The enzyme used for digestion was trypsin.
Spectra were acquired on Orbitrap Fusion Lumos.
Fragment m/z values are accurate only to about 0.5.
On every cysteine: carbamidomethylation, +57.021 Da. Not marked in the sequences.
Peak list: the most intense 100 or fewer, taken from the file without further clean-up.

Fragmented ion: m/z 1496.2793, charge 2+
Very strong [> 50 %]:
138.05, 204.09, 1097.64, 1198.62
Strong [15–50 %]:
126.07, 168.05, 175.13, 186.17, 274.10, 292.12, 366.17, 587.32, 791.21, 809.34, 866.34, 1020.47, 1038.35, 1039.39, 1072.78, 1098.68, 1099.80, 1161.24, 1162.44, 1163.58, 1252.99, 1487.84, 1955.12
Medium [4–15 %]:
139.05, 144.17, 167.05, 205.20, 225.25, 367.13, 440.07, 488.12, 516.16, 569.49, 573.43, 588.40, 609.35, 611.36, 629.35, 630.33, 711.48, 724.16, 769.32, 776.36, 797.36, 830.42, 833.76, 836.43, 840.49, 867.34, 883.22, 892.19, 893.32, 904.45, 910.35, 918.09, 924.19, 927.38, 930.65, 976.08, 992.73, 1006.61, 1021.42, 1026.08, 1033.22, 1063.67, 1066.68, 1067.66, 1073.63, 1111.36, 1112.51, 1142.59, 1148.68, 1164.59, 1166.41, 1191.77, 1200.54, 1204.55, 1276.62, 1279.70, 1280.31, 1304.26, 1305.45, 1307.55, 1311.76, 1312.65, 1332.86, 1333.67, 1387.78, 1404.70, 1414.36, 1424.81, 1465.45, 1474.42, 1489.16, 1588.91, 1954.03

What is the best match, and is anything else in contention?
TPECPSHTQPLGVYLLTPAVQDLWLR
Certainty: 99%

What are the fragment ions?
{"175.13": "y1", "587.32": "y4", "830.42": "y6", "1097.64": "y9", "1198.62": "y10", "1311.76": "y11", "1424.81": "y12", "1954.03": "y17", "1204.55": "y21++", "1252.99": "y22++", "1332.86": "y23++", "488.12": "b4", "809.34": "b7", "910.35": "b8", "1038.35": "b9", "1305.45": "b12", "1404.70": "b13", "791.21": "b7-H2O", "1020.47": "b9-H2O", "588.40": "y4 iso1", "1039.39": "b9 iso1", "1098.68": "y9 iso1", "1312.65": "y11 iso1"}